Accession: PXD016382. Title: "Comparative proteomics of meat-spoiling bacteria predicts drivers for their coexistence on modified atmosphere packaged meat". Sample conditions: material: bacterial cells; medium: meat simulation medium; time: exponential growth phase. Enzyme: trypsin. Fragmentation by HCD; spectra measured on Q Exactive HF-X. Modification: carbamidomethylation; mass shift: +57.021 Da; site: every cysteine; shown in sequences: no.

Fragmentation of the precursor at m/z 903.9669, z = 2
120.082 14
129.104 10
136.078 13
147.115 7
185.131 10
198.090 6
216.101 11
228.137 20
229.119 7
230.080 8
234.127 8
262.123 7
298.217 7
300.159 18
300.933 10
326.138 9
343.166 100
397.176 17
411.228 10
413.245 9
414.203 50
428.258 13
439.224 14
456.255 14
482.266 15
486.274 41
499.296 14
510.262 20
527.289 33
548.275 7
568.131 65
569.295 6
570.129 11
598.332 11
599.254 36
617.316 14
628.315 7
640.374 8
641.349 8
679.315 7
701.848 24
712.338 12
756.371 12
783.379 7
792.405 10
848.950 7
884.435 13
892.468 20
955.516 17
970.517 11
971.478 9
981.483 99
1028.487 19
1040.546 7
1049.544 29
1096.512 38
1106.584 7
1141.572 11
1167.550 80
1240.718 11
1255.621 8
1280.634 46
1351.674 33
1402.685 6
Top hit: LNDLAIADPTAICYEK [confident]
Share of listed intensity explained: 61%
Cleavages seen: 13 of 15
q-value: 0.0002
Protein: D-alanine--D-alanyl carrier protein ligase (dltA, A0AAW9K4U0)
Residues: 9-24
Labelled peaks:
120.082 14 n/a
129.104 10 y1-H2O
136.078 13 immonium Y
147.115 7 y1
185.131 10 internal-LA
198.090 6 n/a
216.101 11 n/a
228.137 20 b2
229.119 7 internal-DL
230.080 8 internal-ND
234.127 8 n/a
262.123 7 n/a
298.217 7 internal-LAI
300.159 18 internal-DLA
300.933 10 n/a
326.138 9 b3-NH3
343.166 100 b3
397.176 17 n/a
411.228 10 n/a
413.245 9 internal-DLAI
414.203 50 internal-NDLA
428.258 13 a4
439.224 14 y3
456.255 14 b4
482.266 15 n/a
486.274 41 n/a
499.296 14 a5
510.262 20 b5-NH3
527.289 33 b5
548.275 7 n/a
568.131 65 n/a
569.295 6 n/a
570.129 11 n/a
598.332 11 n/a
599.254 36 y4
617.316 14 n/a
628.315 7 n/a
640.374 8 b6
641.349 8 n/a
679.315 7 n/a
701.848 24 n/a
712.338 12 y5
756.371 12 n/a
783.379 7 y6
792.405 10 n/a
848.950 7 n/a
884.435 13 y7
892.468 20 n/a
955.516 17 n/a
970.517 11 n/a
971.478 9 n/a
981.483 99 y8
1028.487 19 n/a
1040.546 7 n/a
1049.544 29 n/a
1096.512 38 y9
1106.584 7 n/a
1141.572 11 n/a
1167.550 80 y10
1240.718 11 n/a
1255.621 8 n/a
1280.634 46 y11
1351.674 33 y12
1402.685 6 n/a